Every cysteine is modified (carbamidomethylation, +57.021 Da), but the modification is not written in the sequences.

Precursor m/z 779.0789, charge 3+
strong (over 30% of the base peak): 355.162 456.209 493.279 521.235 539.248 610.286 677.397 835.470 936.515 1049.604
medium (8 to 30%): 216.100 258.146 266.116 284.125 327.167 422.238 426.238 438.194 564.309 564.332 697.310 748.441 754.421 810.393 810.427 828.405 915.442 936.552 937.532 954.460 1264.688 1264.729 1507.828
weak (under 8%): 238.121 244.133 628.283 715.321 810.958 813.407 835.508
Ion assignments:
216.100: int(SQ)
258.146: y2-NH3
266.116: b3-H2O
284.125: b3
327.167: a4
355.162: b4
422.238: y3
438.194: b5-H2O
456.209: b5
493.279: y4
539.248: b6-H2O
564.309: y5
610.286: b7-H2O
628.283: b7
677.397: y6
697.310: b8-H2O
715.321: b8
748.441: y7
754.421: y15(2+)
810.393: b9-H2O
810.958: y16(2+)
828.405: b9
835.470: y8
915.442: b10
936.515: y9
954.460: b11-H2O
1049.604: y10
1264.688: y12
1507.828: y15
Peptide: (-17.03)-QTAATTASLSGVSQLTSALAAFQK, 0.99
PTMs: cyclisation to pyroglutamate on the N-terminus | Error: +3.5 ppm | Explained intensity: 85% | Bonds covered: 16 of 23 | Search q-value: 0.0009 | Protein match: Flagellar hook-associated protein 2 (CFBP3840_01805, A0A2K4WSI1) | Species: Pseudomonas syringae

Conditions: The biological material was derived from Pseudomonas syringae. Enzymatic digestion was performed using trypsin. The mass spectrometer was TripleTOF 5600.